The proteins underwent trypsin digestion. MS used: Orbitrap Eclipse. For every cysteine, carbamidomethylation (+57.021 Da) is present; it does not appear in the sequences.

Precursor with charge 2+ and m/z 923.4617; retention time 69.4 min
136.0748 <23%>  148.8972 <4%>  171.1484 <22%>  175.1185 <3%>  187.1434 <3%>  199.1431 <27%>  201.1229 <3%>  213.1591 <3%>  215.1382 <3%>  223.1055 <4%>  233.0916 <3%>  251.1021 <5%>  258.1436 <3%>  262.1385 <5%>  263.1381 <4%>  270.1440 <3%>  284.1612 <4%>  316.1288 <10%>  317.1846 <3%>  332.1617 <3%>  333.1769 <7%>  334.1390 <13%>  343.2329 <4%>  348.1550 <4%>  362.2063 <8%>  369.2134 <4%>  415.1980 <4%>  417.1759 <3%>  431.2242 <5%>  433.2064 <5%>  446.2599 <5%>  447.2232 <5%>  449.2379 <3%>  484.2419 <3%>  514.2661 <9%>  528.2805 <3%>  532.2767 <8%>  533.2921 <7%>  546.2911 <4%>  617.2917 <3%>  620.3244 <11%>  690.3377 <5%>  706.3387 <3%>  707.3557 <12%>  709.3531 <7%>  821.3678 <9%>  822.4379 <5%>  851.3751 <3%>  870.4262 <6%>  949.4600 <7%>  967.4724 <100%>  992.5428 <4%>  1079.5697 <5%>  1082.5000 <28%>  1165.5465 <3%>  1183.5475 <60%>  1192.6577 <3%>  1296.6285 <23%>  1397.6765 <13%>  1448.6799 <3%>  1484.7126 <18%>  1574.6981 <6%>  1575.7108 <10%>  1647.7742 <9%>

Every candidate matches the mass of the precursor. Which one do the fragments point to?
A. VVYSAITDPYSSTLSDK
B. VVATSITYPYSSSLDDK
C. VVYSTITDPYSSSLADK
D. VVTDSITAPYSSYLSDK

Option: C; peptide: VVYSTITDPYSSSLADK. Matched b and y ions by option: 7 for A, 3 for B, 18 for C and 3 for D.

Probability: 99%
Peak assignments: Imm-Y = 136.0748 | a2 = 171.1484 | internal-TI-CO = 187.1434 | b2 = 199.1431 | internal-SL = 201.1229 | internal-TI = 215.1382 | internal-YS-CO = 223.1055 | internal-YS-H2O = 233.0916 | internal-YS = 251.1021 | y2 = 262.1385 | internal-VY = 263.1381 | y3 = 333.1769 | internal-PYS = 348.1550 | b3 = 362.2063 | b4-H2O = 431.2242 | y4 = 446.2599 | b4 = 449.2379 | y9(2+) = 484.2419 | b5-H2O = 532.2767 | y5 = 533.2921 | y6 = 620.3244 | y7 = 707.3557 | y8 = 870.4262 | y9-H2O = 949.4600 | y9 = 967.4724 | y10 = 1082.5000 | y11-H2O = 1165.5465 | y11 = 1183.5475 | y12 = 1296.6285 | y13 = 1397.6765 | y14 = 1484.7126 | y15 = 1647.7742